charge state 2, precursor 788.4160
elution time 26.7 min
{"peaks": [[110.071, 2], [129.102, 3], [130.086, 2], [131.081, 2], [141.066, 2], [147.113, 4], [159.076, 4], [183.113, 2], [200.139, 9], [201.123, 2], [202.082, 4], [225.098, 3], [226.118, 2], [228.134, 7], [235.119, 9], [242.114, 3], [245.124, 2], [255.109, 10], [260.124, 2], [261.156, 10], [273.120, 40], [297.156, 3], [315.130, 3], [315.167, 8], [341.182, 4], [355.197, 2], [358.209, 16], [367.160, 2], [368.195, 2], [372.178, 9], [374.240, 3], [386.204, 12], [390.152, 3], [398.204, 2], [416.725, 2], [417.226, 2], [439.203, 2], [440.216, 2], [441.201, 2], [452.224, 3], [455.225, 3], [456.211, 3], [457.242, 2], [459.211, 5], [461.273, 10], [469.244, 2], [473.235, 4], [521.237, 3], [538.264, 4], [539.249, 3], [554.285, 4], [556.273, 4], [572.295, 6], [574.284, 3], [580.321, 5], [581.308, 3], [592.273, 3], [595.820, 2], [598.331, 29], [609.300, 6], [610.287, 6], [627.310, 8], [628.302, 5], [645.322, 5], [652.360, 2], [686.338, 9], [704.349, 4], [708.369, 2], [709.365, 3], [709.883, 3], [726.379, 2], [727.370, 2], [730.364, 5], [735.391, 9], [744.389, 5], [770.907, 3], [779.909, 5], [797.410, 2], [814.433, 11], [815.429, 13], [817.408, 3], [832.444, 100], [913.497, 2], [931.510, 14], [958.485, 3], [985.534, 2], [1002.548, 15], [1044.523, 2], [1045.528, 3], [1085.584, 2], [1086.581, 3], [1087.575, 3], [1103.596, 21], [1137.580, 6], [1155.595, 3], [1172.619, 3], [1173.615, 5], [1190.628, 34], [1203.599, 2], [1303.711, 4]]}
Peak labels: 147.11 y1 | 261.16 y2 | 374.24 y3 | 461.27 y4 | 598.33 y5 | 735.39 y6 | 832.44 y7 | 416.73 y7(2+) | 931.51 y8 | 1002.55 y9 | 1103.60 y10 | 1190.63 y11 | 595.82 y11(2+) | 1303.71 y12 | 652.36 y12(2+) | 159.08 b2 | 273.12 b3 | 386.20 b4 | 473.24 b5 | 574.28 b6 | 645.32 b7 | 744.39 b8 | 129.10 y1-H2O | 130.09 y1-NH3 | 580.32 y5-H2O | 581.31 y5-NH3 | 814.43 y7-H2O | 913.50 y8-H2O | 1085.58 y10-H2O | 1172.62 y11-H2O | 141.07 b2-H2O | 255.11 b3-H2O | 368.20 b4-H2O | 455.23 b5-H2O | 456.21 b5-NH3 | 556.27 b6-H2O | 627.31 b7-H2O | 726.38 b8-H2O | 727.37 b8-NH3 | 131.08 a2 | 245.12 a3 | 358.21 a4 | 779.91 parent-NH3(2+) | 183.11 internal LS-H2O | 200.14 internal NL-CO | 201.12 internal LS | 202.08 internal SN | 225.10 internal HS | 228.13 internal NL | 235.12 internal PH | 242.11 internal STA-H2O | 260.12 internal STA | 297.16 internal SNL-H2O | 315.17 internal SNL | 372.18 internal PHH | 452.22 internal HSLN | 459.21 internal PHHS | 572.30 internal PHHSL | 686.34 internal PHHSLN | 110.07 immonium H | 417.23 y7(2+) 13C
First choice: ASNLSTAVPHHSLNK
Match probability: 99%
Next best: n/a
Modifications: none
Molecular formula: C67H110N22O22
Monoisotopic mass: 1574.8165 Da
Error: +0.6 ppm
Intensity explained: 80%
Cleavages seen: 13 of 14
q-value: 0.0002
Neutral mass: 1574.817 Da
Specificity: one end was not made by the enzyme
Order taken from the database: A1-S2

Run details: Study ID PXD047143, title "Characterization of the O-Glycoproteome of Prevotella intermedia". The analysed material came from Prevotella intermedia ATCC 25611 = DSM 20706. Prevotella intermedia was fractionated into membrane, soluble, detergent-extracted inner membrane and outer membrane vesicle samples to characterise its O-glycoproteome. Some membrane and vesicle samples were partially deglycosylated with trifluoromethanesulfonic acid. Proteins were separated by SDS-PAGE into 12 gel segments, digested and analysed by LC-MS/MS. Sample conditions: strain: ATCC 25611. The peptides come from proteins digested with trypsin. Acquisition instrument: Orbitrap Fusion Lumos.